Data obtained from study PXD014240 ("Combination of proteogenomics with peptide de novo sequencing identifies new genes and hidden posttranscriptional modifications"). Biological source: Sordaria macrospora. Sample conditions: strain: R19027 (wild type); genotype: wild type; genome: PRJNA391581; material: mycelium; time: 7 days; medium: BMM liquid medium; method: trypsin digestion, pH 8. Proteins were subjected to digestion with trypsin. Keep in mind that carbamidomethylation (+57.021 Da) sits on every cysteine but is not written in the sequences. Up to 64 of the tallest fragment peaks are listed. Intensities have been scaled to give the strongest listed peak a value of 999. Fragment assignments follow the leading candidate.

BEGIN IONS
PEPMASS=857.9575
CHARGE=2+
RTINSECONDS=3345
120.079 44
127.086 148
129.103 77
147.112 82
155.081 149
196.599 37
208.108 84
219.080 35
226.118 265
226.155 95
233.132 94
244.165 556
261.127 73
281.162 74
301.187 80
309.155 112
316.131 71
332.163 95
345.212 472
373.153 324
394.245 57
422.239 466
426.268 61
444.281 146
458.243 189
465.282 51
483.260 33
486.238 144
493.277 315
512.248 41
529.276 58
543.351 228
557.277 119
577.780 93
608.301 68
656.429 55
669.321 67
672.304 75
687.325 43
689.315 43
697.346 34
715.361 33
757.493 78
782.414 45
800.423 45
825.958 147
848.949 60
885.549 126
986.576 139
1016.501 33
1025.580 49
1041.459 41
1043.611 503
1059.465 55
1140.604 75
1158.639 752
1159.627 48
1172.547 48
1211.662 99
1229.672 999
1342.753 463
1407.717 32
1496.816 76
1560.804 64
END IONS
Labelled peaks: y1 +K 147.112 | y2 +P 244.165 | y3 +T 345.212 | y4 +V 444.281 | y5 +V 543.351 | y6 +I 656.429 | y7 +T 757.493 | y8 +Q 885.549 | y9 +T 986.576 | y10 +G 1043.611 | y11 +D 1158.639 | y12 +A 1229.672 | y13 +L 1342.753 | y15 +AM[+15.9949] 1560.804 | b2 +GP 155.081 | b3 +A 226.118 | b4 +M[+15.9949] 373.153 | b5 +L 486.238 | b6 +A 557.277 | b7 +D 672.304 | b11 1059.465 | b12 +I 1172.547 | y1-H2O 129.103 | y2-H2O 226.155 | y4-H2O 426.268 | y12-H2O 1211.662 | b3-H2O 208.108 | b4-CH4SO 309.155 | b5-CH4SO 422.239 | b6-CH4SO 493.277 | b7-CH4SO 608.301 | b11-H2O 1041.459 | a2 127.086 | a5 458.243 | a6 529.276 | p-CH4SO²⁺ 825.958 | p-H2O²⁺ 848.949 | internal AM[+15.9949] 219.080 | internal M[+15.9949]L-CO 233.132 | internal M[+15.9949]L 261.127 | internal PAM[+15.9949] 316.131 | internal AM[+15.9949]L 332.163
Likeliest peptide: GPAM[+15.9949]LADGTQTIVVTPK
Confidence: 99%
Mods: oxidation on M4
Backbone bonds with an ion: 15 of 16
From protein: 5-oxoprolinase (SMACR_03136, A0A8S8ZXX1)
Protein positions: 728-744
Protein's organism: Sordaria macrospora
Residues whose order the peaks leave open: G1-P2